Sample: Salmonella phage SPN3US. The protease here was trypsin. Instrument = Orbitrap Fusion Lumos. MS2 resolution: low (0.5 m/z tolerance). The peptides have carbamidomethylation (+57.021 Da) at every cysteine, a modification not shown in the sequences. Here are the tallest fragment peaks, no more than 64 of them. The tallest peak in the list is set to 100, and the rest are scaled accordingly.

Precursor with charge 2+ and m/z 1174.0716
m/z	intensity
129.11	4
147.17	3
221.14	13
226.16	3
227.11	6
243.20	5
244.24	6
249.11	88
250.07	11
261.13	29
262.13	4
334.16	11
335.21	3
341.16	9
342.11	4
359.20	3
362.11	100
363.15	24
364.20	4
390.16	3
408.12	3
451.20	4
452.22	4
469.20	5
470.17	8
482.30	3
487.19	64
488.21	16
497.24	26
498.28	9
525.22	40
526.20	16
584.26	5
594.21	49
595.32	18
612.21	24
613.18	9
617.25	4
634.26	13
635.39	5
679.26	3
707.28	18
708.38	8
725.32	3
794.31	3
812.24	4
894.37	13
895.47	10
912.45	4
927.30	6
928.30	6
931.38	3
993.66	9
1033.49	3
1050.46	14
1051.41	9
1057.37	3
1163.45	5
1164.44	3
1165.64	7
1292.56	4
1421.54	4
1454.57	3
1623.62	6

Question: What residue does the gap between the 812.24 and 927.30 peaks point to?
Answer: The gap comes to 115.06. The residue that fits is aspartate (D), residue mass 115.03.

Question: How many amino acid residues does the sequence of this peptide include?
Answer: The peptide has 19 residues.

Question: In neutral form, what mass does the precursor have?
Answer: With 1.00728 as the proton mass, (m/z − 1.00728) × 2 = 2346.129 Da.

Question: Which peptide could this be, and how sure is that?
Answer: [Gln->pyro-Glu]-QHLYSISDEQLRPYFPENK
Match probability: 99%

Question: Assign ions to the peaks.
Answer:
129.11: y1-H2O+
147.17: y1+
221.14: a2+
243.20: y2-H2O+
249.11: b2+
261.13: y2+
334.16: a3+
362.11: b3+
363.15: b3+ isotope
390.16: y3+
469.20: y4-H2O+
470.17: y4-NH3+
487.19: y4+
488.21: y4+ isotope
497.24: a4+
525.22: b4+
526.20: b4+ isotope
584.26: a5+
594.21: b5-H2O+
595.32: b5-H2O+ isotope
612.21: b5+
613.18: b5+ isotope
617.25: y5-NH3+
634.26: y5+
635.39: y5+ isotope
707.28: b6-H2O+
708.38: b6-H2O+ isotope
725.32: b6+
794.31: b7-H2O+
812.24: b7+
894.37: y7+
927.30: b8+
993.66: y16++
1033.49: y8-NH3+
1050.46: y8+
1051.41: y8+ isotope
1163.45: y9+
1164.44: y9+ isotope

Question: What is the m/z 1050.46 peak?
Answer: Ion: y8+. m/z: 1050.46. Corresponds to the last 8 residues (RPYFPENK), charge 1+.

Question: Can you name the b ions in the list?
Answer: b2, b3, b4, b5, b6, b7 and b8.

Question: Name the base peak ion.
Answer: The m/z 362.11 peak is b3+, meaning the first 3 residues (QHL), charge 1+.